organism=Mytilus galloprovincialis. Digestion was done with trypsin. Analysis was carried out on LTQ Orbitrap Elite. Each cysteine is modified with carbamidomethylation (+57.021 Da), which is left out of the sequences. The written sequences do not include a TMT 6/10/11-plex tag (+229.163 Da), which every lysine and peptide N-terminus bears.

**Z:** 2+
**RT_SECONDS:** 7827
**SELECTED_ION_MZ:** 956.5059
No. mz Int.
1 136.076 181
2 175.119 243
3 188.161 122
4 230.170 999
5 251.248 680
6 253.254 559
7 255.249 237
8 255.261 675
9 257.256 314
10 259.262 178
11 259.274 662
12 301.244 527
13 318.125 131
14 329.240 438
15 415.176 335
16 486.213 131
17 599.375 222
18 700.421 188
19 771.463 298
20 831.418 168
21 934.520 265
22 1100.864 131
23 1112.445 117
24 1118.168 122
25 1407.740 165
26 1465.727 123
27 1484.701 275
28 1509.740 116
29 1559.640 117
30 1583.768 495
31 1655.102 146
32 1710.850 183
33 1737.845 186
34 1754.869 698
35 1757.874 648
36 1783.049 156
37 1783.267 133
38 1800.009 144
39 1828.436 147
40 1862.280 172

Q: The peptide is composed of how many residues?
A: 15 amino acid residues.

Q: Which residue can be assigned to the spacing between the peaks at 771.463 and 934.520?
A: A residue mass of 163.063, that of tyrosine (Y), matches the observed gap of 163.057.

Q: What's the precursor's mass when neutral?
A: By the relation M = (m/z − 1.00728) × 2, M is 1910.997 Da.

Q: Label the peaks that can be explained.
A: 175.12 (y1) | 831.42 (y7) | 1484.70 (y13) | 1583.77 (y14) | 329.24 (b1) | 599.38 (b4) | 700.42 (b5) | 771.46 (b6) | 934.52 (b7) | 318.13 (y2-NH3) | 415.18 (y3-NH3) | 486.21 (y4-NH3) | 301.24 (a1) | 136.08 (imm. Y) | 230.17 (intact tag)

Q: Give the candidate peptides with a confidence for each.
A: VVGNTAYFNITAPCR [very strong, 99%]